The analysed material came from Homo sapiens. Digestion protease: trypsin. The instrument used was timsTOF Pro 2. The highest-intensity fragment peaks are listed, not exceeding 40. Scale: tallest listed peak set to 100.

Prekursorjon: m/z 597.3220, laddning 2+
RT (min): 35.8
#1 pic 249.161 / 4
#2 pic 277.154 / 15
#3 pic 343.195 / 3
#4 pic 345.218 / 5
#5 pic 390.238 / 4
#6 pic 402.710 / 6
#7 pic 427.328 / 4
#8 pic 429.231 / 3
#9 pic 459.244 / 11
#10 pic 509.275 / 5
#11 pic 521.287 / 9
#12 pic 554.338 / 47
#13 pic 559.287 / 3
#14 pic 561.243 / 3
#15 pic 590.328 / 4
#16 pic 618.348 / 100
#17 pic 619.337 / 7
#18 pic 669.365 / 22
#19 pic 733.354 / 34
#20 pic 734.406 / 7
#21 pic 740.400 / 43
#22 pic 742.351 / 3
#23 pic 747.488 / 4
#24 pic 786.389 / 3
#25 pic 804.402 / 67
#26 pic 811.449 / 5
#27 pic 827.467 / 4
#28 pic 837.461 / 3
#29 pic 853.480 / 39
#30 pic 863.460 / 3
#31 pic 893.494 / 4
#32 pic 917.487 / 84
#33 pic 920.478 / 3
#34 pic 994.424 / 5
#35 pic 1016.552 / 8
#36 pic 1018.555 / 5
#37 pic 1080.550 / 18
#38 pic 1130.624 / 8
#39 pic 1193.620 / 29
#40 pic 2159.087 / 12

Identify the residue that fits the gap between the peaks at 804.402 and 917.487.
Gap 113.085: leucine or isoleucine (L/I), residue mass 113.084.

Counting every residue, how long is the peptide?
The peptide is 10 residues long.

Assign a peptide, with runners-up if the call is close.
LYLADPM(ox)KAR
Confidence: firm, 99%
Other candidates: n/a

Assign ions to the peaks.
249.161 = a2 | 277.154 = b2 | 390.238 = b3 | 402.710 = y7²⁺ | 459.244 = y8²⁺ | 521.287 = y4 | 554.338 = y5-CH4SO | 669.365 = y6-CH4SO | 740.400 = y7-CH4SO | 786.389 = y7-H2O | 804.402 = y7 | 917.487 = y8 | 1016.552 = y9-CH4SO | 1080.550 = y9